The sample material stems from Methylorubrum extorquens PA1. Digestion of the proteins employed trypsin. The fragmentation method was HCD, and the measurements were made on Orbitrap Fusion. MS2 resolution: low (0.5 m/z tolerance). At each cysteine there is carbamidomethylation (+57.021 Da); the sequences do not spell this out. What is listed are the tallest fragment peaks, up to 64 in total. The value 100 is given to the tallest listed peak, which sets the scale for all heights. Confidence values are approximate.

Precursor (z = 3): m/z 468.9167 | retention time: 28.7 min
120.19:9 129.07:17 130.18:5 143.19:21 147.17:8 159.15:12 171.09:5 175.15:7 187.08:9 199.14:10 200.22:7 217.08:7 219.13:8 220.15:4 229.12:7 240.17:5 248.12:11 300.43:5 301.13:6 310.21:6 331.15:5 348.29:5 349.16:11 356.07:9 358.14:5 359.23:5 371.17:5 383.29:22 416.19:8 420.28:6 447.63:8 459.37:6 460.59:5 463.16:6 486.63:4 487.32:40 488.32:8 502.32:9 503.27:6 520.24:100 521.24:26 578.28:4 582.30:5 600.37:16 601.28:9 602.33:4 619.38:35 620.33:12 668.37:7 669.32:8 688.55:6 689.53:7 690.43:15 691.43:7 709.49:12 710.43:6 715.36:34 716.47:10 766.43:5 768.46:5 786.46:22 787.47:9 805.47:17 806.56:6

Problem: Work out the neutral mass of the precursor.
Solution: 1403.728 Da, which is the difference m/z − 1.00728 multiplied by 3.

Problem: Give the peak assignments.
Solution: 520.24 y5 | 487.32 b5 | 619.38 y6 | 715.36 b7 | 521.24 y5 13C | 786.46 b8 | 129.07 y1-H2O | 805.47 y8 | 600.37 b6 | 690.43 y7 | 620.33 y6 13C | 248.12 y2 | 349.16 y3 | 716.47 b7 13C | 502.32 y5-H2O | 787.47 b8 13C | 147.17 y1 | 416.19 b4 | 488.32 b5 13C | 175.15 y3++ | 691.43 y7 13C | 806.56 y8 13C | 310.21 y6++ | 301.13 b3 | 768.46 b8-H2O

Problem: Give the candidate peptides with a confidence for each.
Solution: KATDALDAVGNTTK - very strong, 99%

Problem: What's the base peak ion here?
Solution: The ion observed at m/z 520.24 is y5. It represents the last 5 residues (GNTTK), charge 1+.

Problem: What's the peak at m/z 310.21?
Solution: At m/z 310.21 the ion is y6++, which denotes the last 6 residues (VGNTTK), charge 2+.

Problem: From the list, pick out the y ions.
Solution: y1, y2, y3, y5, y6, y7 and y8.

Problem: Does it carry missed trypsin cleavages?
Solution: 1 in total, after K1.